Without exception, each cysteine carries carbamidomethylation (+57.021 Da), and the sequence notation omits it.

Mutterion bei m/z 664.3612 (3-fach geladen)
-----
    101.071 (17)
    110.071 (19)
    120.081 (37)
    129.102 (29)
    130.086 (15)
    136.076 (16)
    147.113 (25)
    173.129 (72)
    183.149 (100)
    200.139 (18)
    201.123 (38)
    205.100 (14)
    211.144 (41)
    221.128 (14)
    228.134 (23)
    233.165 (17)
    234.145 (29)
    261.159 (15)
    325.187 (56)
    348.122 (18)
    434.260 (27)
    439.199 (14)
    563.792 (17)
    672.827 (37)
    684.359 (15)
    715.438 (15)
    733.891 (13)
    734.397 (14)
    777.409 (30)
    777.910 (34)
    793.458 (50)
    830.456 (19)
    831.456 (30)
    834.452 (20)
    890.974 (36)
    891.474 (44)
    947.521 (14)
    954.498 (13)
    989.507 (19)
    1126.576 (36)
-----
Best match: PLNLSVGALHNCPAISLSK
Estimated confidence: 0.99
Modifications: only the fixed ones
Calculated mass: 1990.0670 Da
Error: -2.6 ppm
Intensity explained: 70%
Bond coverage: 12 of 18
Species: Homo sapiens
Residues whose order the peaks leave open: G7-L9, N11-C12, P13-I15, S16-L17
Identified fragments:
ion	m/z
y1	147.113
y2	234.145
y4	434.260
y7	715.438
y9	989.507
y10	1126.576
y10++	563.792
y13++	684.359
y14++	733.891
y15++	777.409
y17++	890.974
y18++	947.521
b2	211.144
b3	325.187
y1-H2O	129.102
y1-NH3	130.086
a2	183.149
int(LS-CO)	173.129
int(LN-CO)	200.139
int(LS)	201.123
int(LN)	228.134
imm(H)	110.071
y14++ isotope	734.397
y15++ isotope	777.910
y17++ isotope	891.474

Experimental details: The sample originates from Homo sapiens. Experimental condition: material: cell line; strain: A2780CP70. Proteolytic enzyme: trypsin. Fragmentation was carried out by HCD.